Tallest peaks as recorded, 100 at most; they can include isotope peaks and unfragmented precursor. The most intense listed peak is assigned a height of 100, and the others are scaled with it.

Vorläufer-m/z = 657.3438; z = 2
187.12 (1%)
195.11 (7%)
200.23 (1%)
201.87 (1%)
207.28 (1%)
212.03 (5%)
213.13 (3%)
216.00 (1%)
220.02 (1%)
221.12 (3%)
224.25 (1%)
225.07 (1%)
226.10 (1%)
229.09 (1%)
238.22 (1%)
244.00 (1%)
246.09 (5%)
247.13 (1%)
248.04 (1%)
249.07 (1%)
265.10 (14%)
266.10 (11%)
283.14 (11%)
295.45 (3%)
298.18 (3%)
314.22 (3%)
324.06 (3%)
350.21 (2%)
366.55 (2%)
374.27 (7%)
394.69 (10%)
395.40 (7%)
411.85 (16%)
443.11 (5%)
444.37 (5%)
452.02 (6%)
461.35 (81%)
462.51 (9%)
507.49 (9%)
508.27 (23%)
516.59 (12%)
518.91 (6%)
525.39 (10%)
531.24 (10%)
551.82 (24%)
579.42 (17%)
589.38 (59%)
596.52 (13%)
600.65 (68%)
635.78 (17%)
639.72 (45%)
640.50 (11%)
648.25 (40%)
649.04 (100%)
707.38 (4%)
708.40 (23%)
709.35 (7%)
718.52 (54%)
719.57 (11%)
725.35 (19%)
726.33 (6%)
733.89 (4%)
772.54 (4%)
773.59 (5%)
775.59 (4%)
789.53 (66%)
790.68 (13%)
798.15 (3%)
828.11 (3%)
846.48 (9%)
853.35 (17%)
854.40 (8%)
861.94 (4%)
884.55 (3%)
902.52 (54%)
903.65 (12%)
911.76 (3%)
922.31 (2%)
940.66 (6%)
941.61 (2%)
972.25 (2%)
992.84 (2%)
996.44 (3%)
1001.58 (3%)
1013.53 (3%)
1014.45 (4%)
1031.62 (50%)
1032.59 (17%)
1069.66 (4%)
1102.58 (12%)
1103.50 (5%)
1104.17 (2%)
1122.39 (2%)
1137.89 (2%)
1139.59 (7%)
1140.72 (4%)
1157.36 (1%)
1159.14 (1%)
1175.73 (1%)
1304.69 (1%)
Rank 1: NPAELAEKSQAR - 99%
Modified residues: none; Chemical formula: C54H92N18O20; Backbone bonds with an ion: 11 of 11; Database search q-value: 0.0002; Protein: Ataxin-1-like (ATXN1L, P0C7T5); Species: Homo sapiens; Residues whose order the peaks leave open: none
Fragment ions: [(195.11, "b2-NH3"), (212.03, "b2"), (246.09, "y2"), (265.10, "b3-H2O"), (283.14, "b3"), (374.27, "y3"), (444.37, "y4-NH3"), (452.02, "y8++"), (461.35, "y4"), (462.51, "y4 13C"), (507.49, "b5-H2O or y9-H2O++"), (508.27, "b5-NH3"), (516.59, "y9++"), (525.39, "b5"), (551.82, "y10++"), (579.42, "b6-NH3"), (589.38, "y5"), (596.52, "b6"), (600.65, "y11++"), (648.25, "precursor-H2O++"), (707.38, "b7-H2O"), (708.40, "b7-NH3"), (709.35, "b7-NH3 13C"), (718.52, "y6"), (719.57, "y6 13C"), (725.35, "b7"), (726.33, "b7 13C"), (772.54, "y7-NH3"), (789.53, "y7"), (790.68, "y7 13C"), (853.35, "b8"), (854.40, "b8 13C"), (884.55, "y8-H2O"), (902.52, "y8"), (903.65, "y8 13C"), (940.66, "b9"), (941.61, "b9 13C"), (1013.53, "y9-H2O"), (1031.62, "y9"), (1032.59, "y9 13C"), (1102.58, "y10"), (1103.50, "y10 13C"), (1139.59, "b11"), (1140.72, "b11 13C")]

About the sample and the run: Sample from Homo sapiens. Sample conditions: strain: MCF-7; material: cells; extract: immunoprecipitate, in-gel trypsin digest. The protease used was trypsin. Fragment m/z values are accurate only to about 0.5.